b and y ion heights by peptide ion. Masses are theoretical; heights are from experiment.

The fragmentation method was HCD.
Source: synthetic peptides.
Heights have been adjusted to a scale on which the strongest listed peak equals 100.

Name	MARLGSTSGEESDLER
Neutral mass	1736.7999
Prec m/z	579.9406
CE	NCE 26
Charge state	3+
#m/z	int	Annotation
175.119	9	y1
304.162	17	y2
310.156	6	y5++
359.186	10	b3
359.189	10	b7++
374.677	6	y6++
402.705	6	b8++
417.246	21	y3
431.216	6	b9++
439.199	4	y7++
467.709	7	y8++
472.270	4	b4
495.737	21	b10++
511.225	6	y9++
529.292	6	b5
532.273	31	y4
560.259	21	b11++
603.775	5	b12++
616.324	14	b6
619.305	100	y5
661.288	5	b13++
717.371	33	b7
748.347	83	y6
768.368	5	y14++
803.887	11	y15++
804.403	44	b8
861.425	32	b9
877.390	19	y7
934.411	35	y8
990.467	21	b10
1021.443	11	y9
1119.510	2	b11

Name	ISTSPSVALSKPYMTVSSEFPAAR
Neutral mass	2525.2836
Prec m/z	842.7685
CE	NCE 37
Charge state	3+
#m/z	int	Annotation
175.119	28	y1
201.123	38	b2
302.171	4	b3
414.246	29	y4
561.314	38	y5
690.357	13	y6
777.389	26	y7
792.398	8	y14++
864.421	60	y8
892.456	4	y16++
963.489	21	y9
1064.537	35	y10
1195.578	20	y11
1358.641	8	y12
1455.694	100	y13
1583.789	6	y14
1670.821	14	y15
1783.905	5	y16
1854.942	4	y17

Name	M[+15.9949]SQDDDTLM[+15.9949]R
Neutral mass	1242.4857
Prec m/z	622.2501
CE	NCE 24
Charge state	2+
#m/z	int	Annotation
175.119	27	y1
235.075	73	b2
322.154	36	y2
363.133	45	b3
435.238	29	y3
478.160	22	b4
505.216	28	y8++
536.286	35	y4
548.732	9	y9++
593.187	19	b5
651.313	40	y5
708.214	15	b6
766.340	41	y6
809.262	6	b7
881.367	100	y7
922.346	5	b8
1009.425	70	y8
1069.381	7	b9
1096.458	30	y9

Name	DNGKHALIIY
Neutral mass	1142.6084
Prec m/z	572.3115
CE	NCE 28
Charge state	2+
#m/z	int	Annotation
182.081	33	y1
230.077	8	b2
287.099	1	b3
295.165	59	y2
312.148	2	b6++
368.690	29	b7++
408.249	3	y3
425.233	100	b8++
457.777	3	y8++
481.775	59	b9++
514.798	4	y9++
552.253	1	b5
623.290	8	b6
729.429	1	y6
736.374	39	b7
849.458	96	b8
914.546	2	y8
962.542	15	b9

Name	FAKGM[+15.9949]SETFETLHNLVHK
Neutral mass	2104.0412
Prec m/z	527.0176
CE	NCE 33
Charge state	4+
#m/z	int	Annotation
147.113	71	y1
219.113	27	b2
284.172	91	y2
319.652	18	b6++
347.208	6	b3
374.217	42	y6++
383.240	23	y3
384.173	19	b7++
413.228	6	y10+++
430.759	7	y7++
481.283	46	y8++
496.324	24	y4
545.804	70	y9++
551.265	29	b5
610.367	64	y5
619.338	87	y10++
629.652	11	y16+++
638.297	42	b6
653.332	53	y17+++
653.652	38	b17+++
669.862	100	y11++
734.383	9	y12++
747.426	89	y6
767.339	21	b7
777.899	7	y13++
805.369	8	b14++
851.417	7	y14++
860.510	21	y7
879.928	29	y15++
961.558	34	y8
1090.600	27	y9

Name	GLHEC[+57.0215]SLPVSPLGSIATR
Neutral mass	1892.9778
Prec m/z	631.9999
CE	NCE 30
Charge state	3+
#m/z	int	Annotation
171.113	12	b2
175.119	22	y1
347.204	6	y3
407.743	73	y8++
447.711	26	b8++
451.259	26	y9++
460.288	10	y4
547.320	18	y5
549.319	14	y11++
604.341	100	y6
684.277	11	b6
717.425	30	y7
797.361	60	b7
814.478	84	y8
901.510	45	y9
993.482	23	b9
1080.514	20	b10

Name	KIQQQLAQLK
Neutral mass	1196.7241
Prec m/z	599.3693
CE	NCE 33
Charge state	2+
#m/z	int	Annotation
147.113	59	y1
242.186	29	b2
260.197	62	y2
313.685	12	b5++
370.245	34	b3
388.255	24	y3
405.745	16	b7++
459.293	54	y4
469.775	36	b8++
478.780	5	y8++
526.317	4	b9++
535.322	2	y9++
572.377	36	y5
626.362	28	b5
700.435	36	y6
739.446	30	b6
810.483	65	b7
828.494	49	y7
938.542	68	b8
956.552	100	y8
1051.626	18	b9
1069.636	52	y9

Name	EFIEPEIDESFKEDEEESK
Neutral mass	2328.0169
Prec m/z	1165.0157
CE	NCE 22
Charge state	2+
#m/z	int	Annotation
234.145	8	y2
277.118	14	b2
390.202	7	b3
492.230	6	y4
519.245	11	b4
621.273	7	y5
905.897	100	y15++
970.418	26	y16++
993.437	5	y8
1026.960	14	y17++
1100.494	12	y18++
1102.494	5	b9
1356.580	12	y11
1471.607	10	y12
1810.786	40	y15

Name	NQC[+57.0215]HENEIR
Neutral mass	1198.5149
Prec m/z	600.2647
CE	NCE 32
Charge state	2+
#m/z	int	Annotation
175.119	50	y1
243.109	50	b2
288.203	84	y2
392.146	3	b6++
399.199	22	y6++
403.139	22	b3
417.246	8	y3
479.214	48	y7++
531.289	38	y4
540.198	6	b4
543.243	11	y8++
660.331	61	y5
669.241	10	b5
783.284	4	b6
797.390	91	y6
912.326	23	b7
957.421	100	y7
1025.411	6	b8

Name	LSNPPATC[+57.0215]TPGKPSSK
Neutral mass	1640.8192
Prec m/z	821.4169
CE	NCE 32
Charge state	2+
#m/z	int	Annotation
315.166	3	b3
418.230	23	y4
615.811	13	y12++
664.337	100	y13++
700.399	15	y7
721.359	4	y14++
801.446	5	y8
961.477	4	y9
1062.525	7	y10
1133.562	6	y11
1230.615	21	y12
1327.667	13	y13

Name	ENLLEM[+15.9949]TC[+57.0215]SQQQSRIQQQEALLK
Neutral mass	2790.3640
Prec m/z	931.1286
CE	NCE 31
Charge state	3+
#m/z	int	Annotation
147.113	13	y1
244.093	100	b2
260.197	19	y2
357.177	79	b3
373.281	10	y3
444.318	18	y4
470.261	12	b4
599.304	7	b5
657.380	7	y11++
701.419	7	y6
721.410	8	y12++
785.439	8	y13++
829.478	4	y7
849.468	8	y14++
892.984	21	y15++
973.000	30	y16++
1023.523	31	y17++
1097.041	23	y18++
1161.562	31	y19++
1218.104	15	y20++

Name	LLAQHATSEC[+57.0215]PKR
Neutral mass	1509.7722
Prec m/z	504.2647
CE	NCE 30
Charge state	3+
#m/z	int	Annotation
175.119	11	y1
200.637	2	y3++
227.175	24	b2
280.652	5	y4++
298.213	2	b3
388.690	3	y6++
400.267	14	y3
439.213	6	y7++
474.732	9	y8++
543.261	65	y9++
560.297	10	y4
607.291	10	y10++
642.809	100	y11++
689.340	5	y5
699.351	40	y12++
776.372	13	y6
877.420	21	y7
948.457	24	y8
1085.516	9	y9

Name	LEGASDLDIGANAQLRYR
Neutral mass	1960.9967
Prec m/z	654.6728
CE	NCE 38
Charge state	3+
#m/z	int	Annotation
175.119	35	y1
243.134	40	b2
300.155	23	b3
338.182	6	y2
371.193	4	b4
496.275	4	y8++
524.786	24	y9++
573.251	3	b6
581.328	100	y10++
638.841	23	y11++
695.383	40	y12++
752.897	12	y13++
796.413	29	y14++
831.932	6	y15++
860.442	65	y16++
924.964	15	y17++